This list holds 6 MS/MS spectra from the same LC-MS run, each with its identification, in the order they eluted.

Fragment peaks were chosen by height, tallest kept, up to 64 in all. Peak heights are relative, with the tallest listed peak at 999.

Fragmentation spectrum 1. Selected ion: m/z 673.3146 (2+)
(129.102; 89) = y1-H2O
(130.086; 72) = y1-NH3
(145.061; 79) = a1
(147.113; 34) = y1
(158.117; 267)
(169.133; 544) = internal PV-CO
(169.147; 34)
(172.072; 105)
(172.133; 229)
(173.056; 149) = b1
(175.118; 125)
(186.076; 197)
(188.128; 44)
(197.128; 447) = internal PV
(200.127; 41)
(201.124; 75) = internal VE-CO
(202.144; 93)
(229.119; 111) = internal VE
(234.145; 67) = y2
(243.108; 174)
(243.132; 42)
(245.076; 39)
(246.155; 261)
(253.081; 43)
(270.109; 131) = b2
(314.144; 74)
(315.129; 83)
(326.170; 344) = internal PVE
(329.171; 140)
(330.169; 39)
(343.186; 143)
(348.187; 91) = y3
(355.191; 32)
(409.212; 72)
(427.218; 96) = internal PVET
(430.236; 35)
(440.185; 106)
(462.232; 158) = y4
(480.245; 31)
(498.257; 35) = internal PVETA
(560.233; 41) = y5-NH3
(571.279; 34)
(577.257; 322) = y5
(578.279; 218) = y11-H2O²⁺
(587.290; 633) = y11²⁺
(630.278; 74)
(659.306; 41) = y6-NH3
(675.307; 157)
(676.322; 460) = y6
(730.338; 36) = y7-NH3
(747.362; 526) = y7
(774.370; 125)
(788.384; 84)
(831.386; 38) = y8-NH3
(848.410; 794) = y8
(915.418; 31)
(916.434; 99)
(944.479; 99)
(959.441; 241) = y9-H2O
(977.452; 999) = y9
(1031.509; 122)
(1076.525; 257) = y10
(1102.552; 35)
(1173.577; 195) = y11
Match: (carb)-EPVETAVDNNSK
Certainty: high, 99%
Lower-ranked matches: none

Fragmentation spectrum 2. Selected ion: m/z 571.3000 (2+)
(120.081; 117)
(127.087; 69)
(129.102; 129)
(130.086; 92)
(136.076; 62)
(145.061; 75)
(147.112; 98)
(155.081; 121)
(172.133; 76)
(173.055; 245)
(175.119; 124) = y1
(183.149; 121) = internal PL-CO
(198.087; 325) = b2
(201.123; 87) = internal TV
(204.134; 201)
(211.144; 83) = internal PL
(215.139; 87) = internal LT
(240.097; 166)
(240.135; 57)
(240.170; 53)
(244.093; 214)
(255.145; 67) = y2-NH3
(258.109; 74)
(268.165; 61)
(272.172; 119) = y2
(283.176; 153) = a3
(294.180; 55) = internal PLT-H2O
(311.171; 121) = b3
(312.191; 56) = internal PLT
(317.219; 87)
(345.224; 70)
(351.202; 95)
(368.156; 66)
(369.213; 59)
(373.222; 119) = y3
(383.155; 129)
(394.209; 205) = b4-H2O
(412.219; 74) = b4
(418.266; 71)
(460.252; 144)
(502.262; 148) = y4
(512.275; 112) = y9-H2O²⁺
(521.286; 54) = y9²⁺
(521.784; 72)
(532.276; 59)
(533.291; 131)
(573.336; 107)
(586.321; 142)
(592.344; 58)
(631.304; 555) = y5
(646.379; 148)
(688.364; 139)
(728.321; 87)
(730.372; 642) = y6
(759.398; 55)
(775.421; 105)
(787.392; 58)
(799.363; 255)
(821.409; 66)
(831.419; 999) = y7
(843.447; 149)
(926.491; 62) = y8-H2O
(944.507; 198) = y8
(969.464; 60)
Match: (carb)-GPLTVEETPR
Certainty: fairly high, 90%
Lower-ranked matches: none

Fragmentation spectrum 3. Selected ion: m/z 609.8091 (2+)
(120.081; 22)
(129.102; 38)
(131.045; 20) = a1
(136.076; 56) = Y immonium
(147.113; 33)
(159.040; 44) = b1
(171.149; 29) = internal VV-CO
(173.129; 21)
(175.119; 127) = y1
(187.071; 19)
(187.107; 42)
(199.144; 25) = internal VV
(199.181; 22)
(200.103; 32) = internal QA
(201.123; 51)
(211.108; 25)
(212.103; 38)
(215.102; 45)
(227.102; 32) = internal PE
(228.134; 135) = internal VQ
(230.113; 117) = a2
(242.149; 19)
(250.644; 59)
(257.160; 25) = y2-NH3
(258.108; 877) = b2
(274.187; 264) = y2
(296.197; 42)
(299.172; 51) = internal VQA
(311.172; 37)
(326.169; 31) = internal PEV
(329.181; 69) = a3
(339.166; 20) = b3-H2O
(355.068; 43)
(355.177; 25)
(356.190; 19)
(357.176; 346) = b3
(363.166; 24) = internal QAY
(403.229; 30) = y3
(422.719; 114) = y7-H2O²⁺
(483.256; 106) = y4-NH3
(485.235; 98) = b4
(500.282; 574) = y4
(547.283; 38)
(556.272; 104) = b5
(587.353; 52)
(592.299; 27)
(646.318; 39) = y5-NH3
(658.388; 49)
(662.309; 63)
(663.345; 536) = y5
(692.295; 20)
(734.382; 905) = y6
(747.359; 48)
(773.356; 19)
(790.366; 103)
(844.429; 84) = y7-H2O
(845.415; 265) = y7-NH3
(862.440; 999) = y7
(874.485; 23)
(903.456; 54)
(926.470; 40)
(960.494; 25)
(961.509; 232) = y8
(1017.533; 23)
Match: (carb)-DVVQAYPEVR
Certainty: high, 99%
Lower-ranked matches: none

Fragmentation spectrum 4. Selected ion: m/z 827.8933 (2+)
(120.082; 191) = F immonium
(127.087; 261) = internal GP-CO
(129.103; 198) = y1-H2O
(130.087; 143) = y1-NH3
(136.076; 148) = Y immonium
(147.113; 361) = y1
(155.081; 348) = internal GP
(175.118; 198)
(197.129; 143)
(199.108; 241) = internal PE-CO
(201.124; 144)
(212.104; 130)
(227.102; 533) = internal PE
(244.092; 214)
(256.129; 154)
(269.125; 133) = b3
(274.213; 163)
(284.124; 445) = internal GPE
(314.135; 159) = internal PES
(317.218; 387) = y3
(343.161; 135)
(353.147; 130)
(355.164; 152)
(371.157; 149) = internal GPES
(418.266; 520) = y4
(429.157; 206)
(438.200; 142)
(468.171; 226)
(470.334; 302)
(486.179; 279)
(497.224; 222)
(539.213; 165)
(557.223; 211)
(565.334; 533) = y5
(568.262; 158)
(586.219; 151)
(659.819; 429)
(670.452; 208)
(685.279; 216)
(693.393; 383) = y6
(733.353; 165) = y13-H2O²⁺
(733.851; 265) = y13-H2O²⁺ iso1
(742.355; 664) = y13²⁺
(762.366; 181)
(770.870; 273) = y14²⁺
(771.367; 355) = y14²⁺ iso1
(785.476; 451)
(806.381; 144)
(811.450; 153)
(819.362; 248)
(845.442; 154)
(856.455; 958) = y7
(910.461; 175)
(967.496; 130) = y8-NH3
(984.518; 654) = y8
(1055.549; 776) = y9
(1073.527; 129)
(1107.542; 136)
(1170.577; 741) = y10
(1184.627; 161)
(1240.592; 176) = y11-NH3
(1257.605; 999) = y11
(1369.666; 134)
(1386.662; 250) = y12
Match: (carb)-AGPESDAQYQFTGIK
Certainty: high, 99%
Lower-ranked matches: none

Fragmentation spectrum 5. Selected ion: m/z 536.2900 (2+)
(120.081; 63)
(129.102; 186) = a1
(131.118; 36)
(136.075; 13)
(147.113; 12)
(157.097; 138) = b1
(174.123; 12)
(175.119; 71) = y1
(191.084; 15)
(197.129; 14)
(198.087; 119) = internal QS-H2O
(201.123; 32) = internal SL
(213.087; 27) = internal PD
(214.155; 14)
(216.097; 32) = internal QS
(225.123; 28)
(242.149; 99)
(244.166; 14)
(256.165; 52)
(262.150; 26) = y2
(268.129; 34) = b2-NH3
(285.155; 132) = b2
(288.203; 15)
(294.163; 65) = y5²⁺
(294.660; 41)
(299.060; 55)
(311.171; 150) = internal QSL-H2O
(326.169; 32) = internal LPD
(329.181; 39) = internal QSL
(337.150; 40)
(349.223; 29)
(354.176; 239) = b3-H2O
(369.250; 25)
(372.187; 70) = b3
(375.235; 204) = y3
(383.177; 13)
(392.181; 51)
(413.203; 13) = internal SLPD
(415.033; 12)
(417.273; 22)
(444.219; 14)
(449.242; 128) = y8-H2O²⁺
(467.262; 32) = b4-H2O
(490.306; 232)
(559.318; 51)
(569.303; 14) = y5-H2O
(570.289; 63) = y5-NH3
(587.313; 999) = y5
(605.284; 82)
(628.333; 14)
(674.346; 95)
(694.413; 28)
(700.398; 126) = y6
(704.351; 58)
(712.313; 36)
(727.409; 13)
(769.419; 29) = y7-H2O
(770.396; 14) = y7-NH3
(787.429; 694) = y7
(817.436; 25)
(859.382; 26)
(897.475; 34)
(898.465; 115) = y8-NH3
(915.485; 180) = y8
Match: (carb)-IQSLPDLSR
Certainty: high, 99%
Lower-ranked matches: none

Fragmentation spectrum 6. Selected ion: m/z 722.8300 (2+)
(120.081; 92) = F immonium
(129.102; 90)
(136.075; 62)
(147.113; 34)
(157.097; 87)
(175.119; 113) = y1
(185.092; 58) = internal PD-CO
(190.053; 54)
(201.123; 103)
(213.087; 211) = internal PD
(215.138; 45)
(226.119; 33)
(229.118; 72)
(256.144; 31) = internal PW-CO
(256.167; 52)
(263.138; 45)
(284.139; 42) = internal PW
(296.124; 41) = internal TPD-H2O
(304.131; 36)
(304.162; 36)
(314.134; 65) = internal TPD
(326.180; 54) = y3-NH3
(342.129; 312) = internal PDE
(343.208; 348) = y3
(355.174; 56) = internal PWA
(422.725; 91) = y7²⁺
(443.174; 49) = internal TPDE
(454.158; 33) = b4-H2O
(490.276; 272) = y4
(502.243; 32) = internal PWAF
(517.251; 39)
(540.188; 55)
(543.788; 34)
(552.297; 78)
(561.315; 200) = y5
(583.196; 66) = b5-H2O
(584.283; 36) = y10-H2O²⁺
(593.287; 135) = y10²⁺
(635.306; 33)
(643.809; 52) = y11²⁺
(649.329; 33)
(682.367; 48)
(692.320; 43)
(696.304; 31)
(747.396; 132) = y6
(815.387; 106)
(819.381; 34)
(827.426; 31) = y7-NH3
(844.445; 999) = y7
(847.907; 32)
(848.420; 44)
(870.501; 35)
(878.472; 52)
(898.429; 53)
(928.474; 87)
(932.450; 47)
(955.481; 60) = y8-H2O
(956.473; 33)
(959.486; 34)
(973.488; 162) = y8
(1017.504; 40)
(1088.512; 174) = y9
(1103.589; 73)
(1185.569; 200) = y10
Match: (carb)-DTPDEPWAFPAR
Certainty: high, 99%
Lower-ranked matches: none

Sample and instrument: The sample comes from Homo sapiens. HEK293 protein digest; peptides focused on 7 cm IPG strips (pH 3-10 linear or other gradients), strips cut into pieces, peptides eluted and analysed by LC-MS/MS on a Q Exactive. Experimental condition: run type: fraction series; strain: HEK293; material: cells; fraction: 03. The enzyme used for digestion was trypsin. Fragmentation was carried out by HCD.